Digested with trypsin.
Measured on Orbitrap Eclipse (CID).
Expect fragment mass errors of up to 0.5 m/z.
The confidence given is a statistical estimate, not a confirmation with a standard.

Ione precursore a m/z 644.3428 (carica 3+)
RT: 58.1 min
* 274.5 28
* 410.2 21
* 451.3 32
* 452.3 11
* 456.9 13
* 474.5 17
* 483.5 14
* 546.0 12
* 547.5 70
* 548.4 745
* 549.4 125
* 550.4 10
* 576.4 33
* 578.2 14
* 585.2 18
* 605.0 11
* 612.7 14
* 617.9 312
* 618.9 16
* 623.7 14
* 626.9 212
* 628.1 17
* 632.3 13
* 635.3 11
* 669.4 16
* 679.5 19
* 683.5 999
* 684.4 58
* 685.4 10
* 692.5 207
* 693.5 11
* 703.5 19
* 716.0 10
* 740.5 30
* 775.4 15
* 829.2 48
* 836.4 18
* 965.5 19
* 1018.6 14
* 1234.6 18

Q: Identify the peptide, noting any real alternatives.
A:
* (+304.21)-MADTIEEGTMPK(+304.21) 0.99

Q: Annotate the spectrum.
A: y2++ at 274.5, y1 at 451.3, y1 isotope at 452.3, y2 at 548.4, y2 isotope at 549.4, b8++ at 576.4, b9-H2O++ at 617.9, b9++ at 626.9, b10-H2O++ at 683.5, b10++ at 692.5, b6 at 965.5

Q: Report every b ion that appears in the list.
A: b6, b8, b9 and b10.

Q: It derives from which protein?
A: Guanine nucleotide-binding protein G(t) subunit alpha-1 (GNAT1, P11488), residues 106 to 117.

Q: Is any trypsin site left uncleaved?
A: None present.